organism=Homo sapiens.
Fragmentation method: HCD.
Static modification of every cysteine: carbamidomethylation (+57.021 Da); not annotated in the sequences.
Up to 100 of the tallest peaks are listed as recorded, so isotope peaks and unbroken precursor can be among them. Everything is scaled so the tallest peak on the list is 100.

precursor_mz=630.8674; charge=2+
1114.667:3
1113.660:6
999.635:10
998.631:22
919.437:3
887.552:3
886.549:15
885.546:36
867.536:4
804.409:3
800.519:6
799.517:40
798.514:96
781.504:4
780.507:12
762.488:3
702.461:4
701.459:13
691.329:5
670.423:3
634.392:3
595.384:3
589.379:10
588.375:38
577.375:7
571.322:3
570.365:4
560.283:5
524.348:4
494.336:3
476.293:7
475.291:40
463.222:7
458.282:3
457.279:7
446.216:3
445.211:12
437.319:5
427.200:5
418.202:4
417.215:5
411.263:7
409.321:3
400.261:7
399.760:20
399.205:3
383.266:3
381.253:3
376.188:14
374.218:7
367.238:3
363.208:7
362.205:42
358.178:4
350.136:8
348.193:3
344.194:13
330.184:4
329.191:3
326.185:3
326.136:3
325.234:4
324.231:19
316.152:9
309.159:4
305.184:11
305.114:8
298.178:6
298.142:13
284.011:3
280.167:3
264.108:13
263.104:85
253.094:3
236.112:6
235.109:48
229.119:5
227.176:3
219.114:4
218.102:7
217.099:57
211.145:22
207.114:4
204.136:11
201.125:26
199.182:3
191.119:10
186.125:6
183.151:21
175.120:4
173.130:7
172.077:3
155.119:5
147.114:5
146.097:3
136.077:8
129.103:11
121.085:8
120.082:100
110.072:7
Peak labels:
imm. F 120.082
imm. F M+1 121.085
y1-H2O 129.103
y1 147.114
LS-CO internal 173.130
PL-CO internal 183.151
y2-H2O 186.125
LL-CO internal 199.182
LS internal 201.125
y2 204.136
PL internal 211.145
LL internal 227.176
DL internal 229.119
a2 235.109
a2 M+1 236.112
b2 263.104
b2 M+1 264.108
LSP-H2O internal 280.167
DLS-H2O internal 298.142
LSP internal 298.178
y3 305.184
DLS internal 316.152
PLL internal 324.231
PLL internal M+1 325.234
y4-H2O 344.194
a3 348.193
b3-H2O 358.178
y4 362.205
y4 M+1 363.208
b3 376.188
y8++ 399.760
y8++ M+1 400.261
LSPL internal 411.263
b4-H2O 445.211
b4-H2O M+1 446.216
y5-H2O 457.279
y5-H2O M+1 458.282
b4 463.222
y5 475.291
y5 M+1 476.293
PLLLG internal 494.336
y6-H2O 570.365
y6 588.375
y6 M+1 589.379
PLLLGT internal 595.384
y7 701.459
y7 M+1 702.461
y8-H2O 780.507
y8-H2O M+1 781.504
y8 798.514
y8 M+1 799.517
y8 M+2 800.519
y9-H2O 867.536
y9 885.546
y9 M+1 886.549
y9 M+2 887.552
y10 998.631
y10 M+1 999.635
y11 1113.660
y11 M+1 1114.667
Candidate sequences: {"FDLSPLLLGTGK": 0.99}
Elemental formula: C59H97N13O17 | Monoisotopic mass: 1259.7125 Da | Intensity explained: 81% | Backbone bonds with an ion: 11 of 11 | From protein: Arylsulfatase A (ARSA, P15289) | Residues: 356-367 | Residues the ladder does not order: none